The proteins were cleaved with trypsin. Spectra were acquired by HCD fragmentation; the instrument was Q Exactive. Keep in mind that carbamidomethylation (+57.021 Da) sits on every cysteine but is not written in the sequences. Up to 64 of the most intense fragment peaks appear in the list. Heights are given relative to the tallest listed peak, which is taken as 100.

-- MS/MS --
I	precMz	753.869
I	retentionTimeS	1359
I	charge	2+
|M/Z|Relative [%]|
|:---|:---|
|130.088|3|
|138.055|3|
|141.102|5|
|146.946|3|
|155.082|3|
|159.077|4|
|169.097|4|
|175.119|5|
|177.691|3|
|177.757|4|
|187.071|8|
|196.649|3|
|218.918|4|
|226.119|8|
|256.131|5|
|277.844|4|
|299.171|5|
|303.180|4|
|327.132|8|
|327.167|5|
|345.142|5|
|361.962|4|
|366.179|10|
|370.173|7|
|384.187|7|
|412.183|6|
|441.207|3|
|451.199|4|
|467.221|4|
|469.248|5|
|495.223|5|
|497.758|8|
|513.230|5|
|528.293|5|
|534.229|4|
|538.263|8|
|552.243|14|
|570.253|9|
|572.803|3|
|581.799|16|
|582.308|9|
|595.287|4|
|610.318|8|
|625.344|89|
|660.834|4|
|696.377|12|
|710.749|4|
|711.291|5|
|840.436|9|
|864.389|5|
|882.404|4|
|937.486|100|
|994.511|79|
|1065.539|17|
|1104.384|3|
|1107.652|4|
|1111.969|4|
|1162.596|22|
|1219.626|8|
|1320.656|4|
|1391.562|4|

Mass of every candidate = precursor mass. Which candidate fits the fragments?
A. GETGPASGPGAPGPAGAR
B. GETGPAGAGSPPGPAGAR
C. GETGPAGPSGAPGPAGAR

GETGPAGPSGAPGPAGAR, candidate C. Matched b and y fragment ions: 18 for A, 20 for B and 22 for C.

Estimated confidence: 99%
Fragment ions:
* 141.10 = int(PA-CO)
* 155.08 = int(GP)
* 159.08 = a2
* 169.10 = int(PA)
* 175.12 = y1
* 187.07 = b2
* 226.12 = int(GPA)
* 256.13 = int(TGP)
* 303.18 = y3
* 327.13 = b4-H2O
* 327.17 = int(TGPA)
* 345.14 = b4
* 469.25 = y11++
* 495.22 = b6-H2O
* 497.76 = y12++
* 513.23 = b6
* 528.29 = y6
* 552.24 = b7-H2O
* 570.25 = b7
* 572.80 = y14-H2O++
* 581.80 = y14++
* 610.32 = y15++
* 625.34 = y7
* 660.83 = y16++
* 696.38 = y8
* 840.44 = y10
* 864.39 = b11-H2O
* 882.40 = b11
* 937.49 = y11
* 994.51 = y12
* 1065.54 = y13
* 1162.60 = y14
* 1219.63 = y15
* 1320.66 = y16